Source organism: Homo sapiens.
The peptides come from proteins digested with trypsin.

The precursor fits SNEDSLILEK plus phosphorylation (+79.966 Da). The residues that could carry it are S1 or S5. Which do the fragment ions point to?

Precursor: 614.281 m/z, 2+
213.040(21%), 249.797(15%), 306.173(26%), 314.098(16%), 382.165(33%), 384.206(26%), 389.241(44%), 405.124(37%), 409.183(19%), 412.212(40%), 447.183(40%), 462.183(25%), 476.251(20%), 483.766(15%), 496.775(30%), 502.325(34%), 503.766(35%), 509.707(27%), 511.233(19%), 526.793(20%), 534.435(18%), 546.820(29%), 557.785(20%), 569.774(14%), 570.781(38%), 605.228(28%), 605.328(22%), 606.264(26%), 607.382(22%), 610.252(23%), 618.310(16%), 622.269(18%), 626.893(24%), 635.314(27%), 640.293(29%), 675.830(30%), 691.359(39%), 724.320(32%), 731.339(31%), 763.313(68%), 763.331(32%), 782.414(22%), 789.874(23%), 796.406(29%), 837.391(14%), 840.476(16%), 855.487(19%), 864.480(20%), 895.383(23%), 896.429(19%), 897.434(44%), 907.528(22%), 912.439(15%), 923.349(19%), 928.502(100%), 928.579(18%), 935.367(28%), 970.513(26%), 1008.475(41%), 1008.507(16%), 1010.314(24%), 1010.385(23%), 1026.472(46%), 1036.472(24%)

The assignment to S5 agrees with y6 at 782.414, y7 at 897.434 and y8 at 1026.472, while the assignment to S1 does not. The position is S5, as in SNEDS[Phospho]LILEK.

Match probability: 0.99
Peak assignments: 314.10 is b3-NH3 | 389.24 is y3 | 502.33 is y4 | 782.41 is y6 | 897.43 is y7 | 928.50 is y8-H3PO4 | 935.37 is b8-NH3 | 1008.48 is y8-H2O | 1026.47 is y8